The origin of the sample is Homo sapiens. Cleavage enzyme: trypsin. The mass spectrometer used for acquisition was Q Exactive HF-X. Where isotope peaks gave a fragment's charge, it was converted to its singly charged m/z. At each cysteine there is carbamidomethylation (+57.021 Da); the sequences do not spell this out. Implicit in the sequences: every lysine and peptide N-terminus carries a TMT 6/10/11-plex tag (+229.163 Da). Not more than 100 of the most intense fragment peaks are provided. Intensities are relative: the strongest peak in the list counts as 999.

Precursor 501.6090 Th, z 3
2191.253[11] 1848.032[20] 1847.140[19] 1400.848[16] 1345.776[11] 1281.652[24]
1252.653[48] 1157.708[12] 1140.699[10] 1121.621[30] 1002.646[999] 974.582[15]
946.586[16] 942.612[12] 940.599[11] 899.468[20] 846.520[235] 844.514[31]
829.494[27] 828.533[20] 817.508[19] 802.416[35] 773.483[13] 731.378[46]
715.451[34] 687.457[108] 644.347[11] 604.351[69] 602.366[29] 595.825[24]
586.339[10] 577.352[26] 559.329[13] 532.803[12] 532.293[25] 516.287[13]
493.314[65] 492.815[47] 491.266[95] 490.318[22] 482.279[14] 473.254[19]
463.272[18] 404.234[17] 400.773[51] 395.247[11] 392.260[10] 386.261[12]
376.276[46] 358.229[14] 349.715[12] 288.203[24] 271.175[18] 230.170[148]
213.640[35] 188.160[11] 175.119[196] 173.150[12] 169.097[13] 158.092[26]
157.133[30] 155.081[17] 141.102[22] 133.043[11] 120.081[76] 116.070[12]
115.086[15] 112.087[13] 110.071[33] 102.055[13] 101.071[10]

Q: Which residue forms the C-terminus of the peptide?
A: Arginine, i.e. R.

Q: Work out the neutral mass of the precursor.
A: 1501.805 Da, which is the difference m/z − 1.00728 multiplied by 3.

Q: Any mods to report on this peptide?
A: No modifications to list.

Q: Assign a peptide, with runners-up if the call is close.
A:
1) SSSLPASQNNLR (confidence 99%)

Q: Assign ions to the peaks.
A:
101.071,imm(Q)
112.087,imm(R-NH3)
158.092,y1-NH3
175.119,y1
230.170,whole tag
271.175,y2-NH3
288.203,y2
404.234,b2
463.272,a3
473.254,b3-H2O
491.266,b3
516.287,y4
586.339,b4-H2O
604.351,b4
644.347,y5
731.378,y6
802.416,y7
899.468,y8

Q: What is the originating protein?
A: ADP-ribosylation factor-like protein 2-binding protein (ARL2BP, Q9Y2Y0), residues 151 to 162.

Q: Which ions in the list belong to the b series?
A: b2, b3 and b4.